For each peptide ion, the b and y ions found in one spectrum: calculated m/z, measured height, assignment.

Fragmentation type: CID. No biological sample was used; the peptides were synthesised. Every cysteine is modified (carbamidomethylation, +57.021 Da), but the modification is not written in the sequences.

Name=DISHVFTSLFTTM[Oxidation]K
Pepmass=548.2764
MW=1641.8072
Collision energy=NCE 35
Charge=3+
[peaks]
229.118;2 b2 / 294.148;3 y2 / 322.160;32 y5 2+
350.177;3 b6 2+ / 378.702;8 y6 2+ / 395.196;13 y3
400.701;9 b7 2+ / 422.218;9 y7 2+ / 444.217;12 b8 2+
472.742;8 y8 2+ / 496.244;55 y4 / 500.759;87 b9 2+
574.293;28 b10 2+ / 595.810;1 y10 2+ / 624.817;29 b11 2+
643.312;100 y5 / 699.346;10 b6 / 707.855;9 y12 2+
748.858;4 b13 2+ / 756.396;9 y6 / 800.394;9 b7
843.428;5 y7 / 887.426;15 b8 / 944.476;2 y8
1000.510;16 b9
//

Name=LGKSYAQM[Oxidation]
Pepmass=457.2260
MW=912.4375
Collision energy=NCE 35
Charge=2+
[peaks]
166.053;54 y1 / 171.113;10 b2 / 294.112;24 y2
299.208;14 b3 / 365.149;40 y3 / 374.703;6 b7 2+
386.240;13 b4 / 400.684;5 y7 2+ / 528.212;11 y4
549.303;40 b5 / 615.244;27 y5 / 620.340;52 b6
743.339;27 y6 / 748.399;100 b7 / 800.361;29 y7
//

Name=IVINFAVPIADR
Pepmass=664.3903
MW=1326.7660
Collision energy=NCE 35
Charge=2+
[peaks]
213.160;4 b2 / 290.146;2 y2 / 326.244;3 b3
361.183;13 y3 / 440.287;4 b4 / 474.267;21 y4
501.772;2 y9 2+ / 558.314;20 y10 2+ / 571.320;100 y5
587.355;15 b5 / 607.848;2 y11 2+ / 670.388;21 y6
741.425;59 y7 / 757.461;33 b7 / 854.513;6 b8
888.494;19 y8 / 967.598;7 b9 / 1002.537;23 y9
1038.635;2 b10 / 1115.621;16 y10 / 1153.662;4 b11
//

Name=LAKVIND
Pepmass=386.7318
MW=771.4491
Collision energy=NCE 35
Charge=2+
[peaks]
134.045;12 y1 / 185.128;40 b2 / 248.088;37 y2
313.223;5 b3 / 320.213;29 b6 2+ / 330.190;4 y6 2+
361.172;6 y3 / 412.292;7 b4 / 460.240;6 y4
525.376;45 b5 / 588.335;100 y5 / 639.419;23 b6
659.372;31 y6
//

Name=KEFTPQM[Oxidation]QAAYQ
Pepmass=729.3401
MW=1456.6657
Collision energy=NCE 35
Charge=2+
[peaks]
258.145;6 b2 / 310.140;38 y2 / 381.177;6 y3
405.213;13 b3 / 452.214;5 y4 / 503.737;2 b8 2+
506.261;66 b4 / 539.255;3 b9 2+ / 574.774;8 b10 2+
580.273;7 y5 / 603.314;3 b5 / 656.306;50 b11 2+
855.367;1 y7 / 878.408;10 b7 / 952.419;98 y8
1006.466;14 b8 / 1053.467;21 y9 / 1077.503;29 b9
1148.541;100 b10 / 1200.535;4 y10 / 1311.604;55 b11
//

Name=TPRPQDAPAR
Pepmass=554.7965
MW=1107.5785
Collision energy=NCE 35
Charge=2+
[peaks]
175.119;4 y1 / 343.209;2 y3 / 355.209;4 b3
414.246;100 y4 / 455.746;10 y8 2+ / 504.273;7 y9 2+
695.347;74 b6 / 754.384;14 y7 / 766.384;5 b7
934.474;4 b9
//

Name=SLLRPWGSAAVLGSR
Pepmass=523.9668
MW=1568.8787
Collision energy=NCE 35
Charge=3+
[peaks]
175.119;3 y1 / 201.123;7 b2 / 216.632;1 y4 2+
235.658;2 b4 2+ / 262.151;7 y2 / 266.166;3 y5 2+
284.184;4 b5 2+ / 301.685;6 y6 2+ / 314.207;3 b3
319.172;100 y3 / 377.224;3 b6 2+ / 405.735;2 b7 2+
409.230;4 y9 2+ / 432.257;41 y4 / 449.251;5 b8 2+
470.309;7 b4 / 484.769;22 b9 2+ / 502.270;10 y10 2+
531.325;20 y5 / 550.796;3 y11 2+ / 567.361;4 b5
569.822;76 b11 2+ / 602.362;13 y6 / 626.364;100 b12 2+
628.847;4 y12 2+ / 654.875;23 b13 2+ / 673.399;8 y7
685.389;27 y13 2+ / 698.391;6 b14 2+ / 741.931;3 y14 2+
753.441;2 b6 / 760.431;2 y8 / 810.462;2 b7
897.494;2 b8 / 968.531;2 b9 / 1039.568;4 b10
1138.637;2 b11
//

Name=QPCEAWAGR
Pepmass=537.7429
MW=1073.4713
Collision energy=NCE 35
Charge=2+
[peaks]
175.119;7 y1 / 232.140;33 y2 / 303.178;100 y3
425.187;58 y7 2+ / 473.714;3 y8 2+ / 489.257;76 y4
515.192;8 b4 / 560.294;33 y5 / 586.229;1 b5
689.337;12 y6 / 772.308;1 b6 / 849.367;8 y7
900.367;1 b8 / 946.420;1 y8
//

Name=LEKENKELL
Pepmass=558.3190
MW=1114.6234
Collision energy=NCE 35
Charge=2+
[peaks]
243.134;27 b2 / 245.186;14 y2 / 371.229;18 b3
373.208;1 y6 2+ / 374.229;2 y3 / 436.230;11 b7 2+
437.256;82 y7 2+ / 492.772;100 b8 2+ / 500.271;19 b4
501.777;30 y8 2+ / 502.324;29 y4 / 614.314;13 b5
616.366;17 y5 / 742.409;48 b6 / 745.409;25 y6
871.452;22 b7 / 873.504;38 y7 / 984.536;8 b8
1002.547;3 y8
//

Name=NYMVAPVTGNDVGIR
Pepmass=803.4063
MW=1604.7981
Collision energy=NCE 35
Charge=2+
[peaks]
278.114;5 b2 / 345.224;3 y3 / 409.154;19 b3
444.293;2 y4 / 508.222;14 b4 / 514.280;5 y10 2+
549.799;2 y11 2+ / 559.320;2 y5 / 579.260;26 b5
599.333;2 y12 2+ / 664.853;11 y13 2+ / 673.363;3 y6
676.312;3 b6 / 730.384;9 y7 / 746.385;4 y14 2+
775.381;21 b7 / 831.432;12 y8 / 876.428;4 b8
930.500;2 y9 / 933.450;1 b9 / 1027.553;100 y10
1047.493;1 b10 / 1098.590;56 y11 / 1162.520;1 b11
1197.659;15 y12 / 1261.588;3 b12 / 1328.699;4 y13
1431.694;3 b14
//

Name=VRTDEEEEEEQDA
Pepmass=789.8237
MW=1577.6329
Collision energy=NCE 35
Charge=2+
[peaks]
256.177;2 b2 / 333.140;9 y3 / 462.183;6 y4
472.251;8 b4 / 494.715;1 b8 2+ / 559.236;6 b9 2+
591.226;8 y5 / 601.294;13 b5 / 623.757;17 b10 2+
687.786;76 b11 2+ / 720.268;9 y6 / 730.337;17 b6
745.300;100 b12 2+ / 849.311;6 y7 / 859.379;34 b7
978.353;4 y8 / 988.422;41 b8 / 1107.396;2 y9
1117.464;52 b9 / 1246.507;38 b10 / 1323.471;3 y11
1374.566;12 b11
//

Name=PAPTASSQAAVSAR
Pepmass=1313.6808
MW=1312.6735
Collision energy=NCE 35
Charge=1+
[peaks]
367.198;2 b4 / 432.257;4 y4 / 438.235;9 b5
503.294;15 y5 / 525.267;11 b6 / 574.331;22 y6
612.299;9 b7 / 702.389;25 y7 / 740.357;47 b8
789.421;35 y8 / 811.394;56 b9 / 876.453;33 y9
882.432;99 b10 / 947.490;59 y10 / 981.500;100 b11
1048.538;13 y11 / 1068.532;16 b12 / 1139.569;38 b13
1145.591;81 y12 / 1216.628;35 y13
//